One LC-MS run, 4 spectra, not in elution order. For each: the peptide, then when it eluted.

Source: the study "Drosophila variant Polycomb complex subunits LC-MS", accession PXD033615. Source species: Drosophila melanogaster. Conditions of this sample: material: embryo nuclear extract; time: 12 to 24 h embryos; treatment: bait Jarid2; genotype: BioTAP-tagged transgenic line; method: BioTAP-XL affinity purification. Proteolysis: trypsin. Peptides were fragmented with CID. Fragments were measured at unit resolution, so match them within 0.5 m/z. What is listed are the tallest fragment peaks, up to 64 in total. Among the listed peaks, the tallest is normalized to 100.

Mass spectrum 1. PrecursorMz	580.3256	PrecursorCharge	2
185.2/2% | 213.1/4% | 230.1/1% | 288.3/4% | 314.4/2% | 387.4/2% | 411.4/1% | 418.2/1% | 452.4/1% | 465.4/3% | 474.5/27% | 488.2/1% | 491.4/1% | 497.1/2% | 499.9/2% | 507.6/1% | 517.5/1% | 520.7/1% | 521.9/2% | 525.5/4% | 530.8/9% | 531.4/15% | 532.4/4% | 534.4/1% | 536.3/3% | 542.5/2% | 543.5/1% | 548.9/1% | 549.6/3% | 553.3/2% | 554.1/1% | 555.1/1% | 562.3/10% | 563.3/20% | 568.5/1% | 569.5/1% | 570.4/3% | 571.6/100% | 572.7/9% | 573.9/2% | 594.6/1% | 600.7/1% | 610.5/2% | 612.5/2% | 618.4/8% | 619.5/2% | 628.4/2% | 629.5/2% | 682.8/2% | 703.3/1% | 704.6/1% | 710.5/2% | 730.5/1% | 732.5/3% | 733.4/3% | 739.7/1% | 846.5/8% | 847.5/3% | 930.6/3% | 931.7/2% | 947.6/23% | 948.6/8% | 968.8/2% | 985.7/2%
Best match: VLTNNSGSVLR
Chance of being right: 0.99
Peak annotations:
b2	213.1
y2	288.3
b3	314.4
y4	474.5
y10++	530.8
y5	531.4
y5 iso1	532.4
precursor-H2O++	571.6
y6	618.4
y6 iso1	619.5
y7	732.5
y8	846.5
y8 iso1	847.5
y9-NH3	930.6
y9-NH3 iso1	931.7
y9	947.6
y9 iso1	948.6
b10	985.7
RT (min): 31.6

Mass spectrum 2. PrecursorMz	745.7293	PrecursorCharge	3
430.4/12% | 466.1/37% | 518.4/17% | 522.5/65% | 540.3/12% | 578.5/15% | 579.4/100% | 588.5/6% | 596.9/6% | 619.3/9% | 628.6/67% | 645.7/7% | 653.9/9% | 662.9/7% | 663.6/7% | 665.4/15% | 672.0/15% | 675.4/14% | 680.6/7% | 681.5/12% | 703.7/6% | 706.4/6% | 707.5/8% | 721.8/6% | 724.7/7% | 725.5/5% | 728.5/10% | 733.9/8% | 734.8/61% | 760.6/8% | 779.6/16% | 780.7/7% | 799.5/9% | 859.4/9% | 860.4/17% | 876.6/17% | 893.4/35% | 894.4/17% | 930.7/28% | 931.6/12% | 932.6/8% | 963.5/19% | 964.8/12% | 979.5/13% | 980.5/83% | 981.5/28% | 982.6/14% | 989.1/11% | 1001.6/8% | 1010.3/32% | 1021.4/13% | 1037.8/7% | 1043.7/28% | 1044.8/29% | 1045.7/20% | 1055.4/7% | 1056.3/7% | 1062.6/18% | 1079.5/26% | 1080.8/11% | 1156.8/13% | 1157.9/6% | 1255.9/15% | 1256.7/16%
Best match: LM[Oxidation]TALVDVALLVSNNFDNAAK
Chance of being right: 0.99
Peak annotations:
b9++	466.1
y5	518.4
b10++	522.5
y10++	540.3
y11++	596.9
b12++	628.6
b6	645.7
b13-H2O++	662.9
y6	665.4
b13++	672.0
b7	760.6
y7	779.6
y7 iso1	780.7
b8 or b16++	859.4
y8	893.4
y8 iso1	894.4
b9	930.7
b9 iso1	931.6
y9-NH3	963.5
y9	980.5
y9 iso1	981.5
b10	1043.7
y10	1079.5
b11	1156.8
b11 iso1	1157.9
b12	1255.9
RT (min): 72.0

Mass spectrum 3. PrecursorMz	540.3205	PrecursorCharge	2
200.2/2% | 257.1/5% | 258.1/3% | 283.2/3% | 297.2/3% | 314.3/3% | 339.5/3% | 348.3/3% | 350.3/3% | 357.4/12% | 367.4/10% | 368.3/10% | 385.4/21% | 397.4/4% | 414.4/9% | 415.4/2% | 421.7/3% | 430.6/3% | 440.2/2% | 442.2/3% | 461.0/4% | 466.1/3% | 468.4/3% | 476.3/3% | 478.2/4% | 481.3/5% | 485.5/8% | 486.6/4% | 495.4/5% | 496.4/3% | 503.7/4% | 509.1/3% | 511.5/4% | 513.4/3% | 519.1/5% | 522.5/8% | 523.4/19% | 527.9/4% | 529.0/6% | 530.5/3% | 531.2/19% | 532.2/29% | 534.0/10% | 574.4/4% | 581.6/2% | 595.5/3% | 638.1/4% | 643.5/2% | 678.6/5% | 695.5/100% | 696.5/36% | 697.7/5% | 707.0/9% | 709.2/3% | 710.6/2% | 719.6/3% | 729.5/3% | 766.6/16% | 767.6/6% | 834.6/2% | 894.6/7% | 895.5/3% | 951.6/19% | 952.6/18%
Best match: KGGAAPIAPAAR
Chance of being right: 0.99
Peak annotations:
b4-NH3	297.2
b4	314.3
a5	357.4
b5-H2O	367.4
b5	385.4
y4-NH3	397.4
y4	414.4
y4 iso1	415.4
y5-NH3	468.4
y5	485.5
precursor-NH3++	532.2
y6-NH3	581.6
b7	595.5
y7-NH3	678.6
y7	695.5
y7 iso1	696.5
y8	766.6
y8 iso1	767.6
b10	834.6
y10	894.6
y10 iso1	895.5
y11	951.6
RT (min): 25.7

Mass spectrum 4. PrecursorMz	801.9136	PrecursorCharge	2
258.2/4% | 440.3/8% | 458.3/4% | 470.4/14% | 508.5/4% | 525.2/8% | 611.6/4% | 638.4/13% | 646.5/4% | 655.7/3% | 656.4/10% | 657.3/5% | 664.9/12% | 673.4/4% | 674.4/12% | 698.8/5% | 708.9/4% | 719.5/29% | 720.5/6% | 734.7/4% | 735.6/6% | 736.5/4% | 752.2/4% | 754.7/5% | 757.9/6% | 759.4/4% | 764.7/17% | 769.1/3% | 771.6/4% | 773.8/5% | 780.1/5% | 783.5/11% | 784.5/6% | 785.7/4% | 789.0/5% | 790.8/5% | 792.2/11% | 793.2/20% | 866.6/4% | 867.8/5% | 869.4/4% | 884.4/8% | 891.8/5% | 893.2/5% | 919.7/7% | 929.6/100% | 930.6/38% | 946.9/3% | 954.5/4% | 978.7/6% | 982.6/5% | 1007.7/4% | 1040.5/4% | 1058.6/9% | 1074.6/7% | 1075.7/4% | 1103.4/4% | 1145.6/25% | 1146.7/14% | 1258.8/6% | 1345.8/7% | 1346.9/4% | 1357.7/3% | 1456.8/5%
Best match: AWSISEPLPNFDVK
Chance of being right: 0.99
Peak annotations:
b2	258.2
b4-H2O	440.3
b4	458.3
a6	646.5
b6-H2O	656.4
y12++	673.4
b6	674.4
y6	719.5
y6 iso1	720.5
b7	771.6
precursor-H2O++	793.2
b8-H2O	866.6
b8	884.4
y8	929.6
y8 iso1	930.6
y9	1058.6
y10	1145.6
y10 iso1	1146.7
y11	1258.8
y12	1345.8
y12 iso1	1346.9
b12	1357.7
b13	1456.8
RT (min): 58.2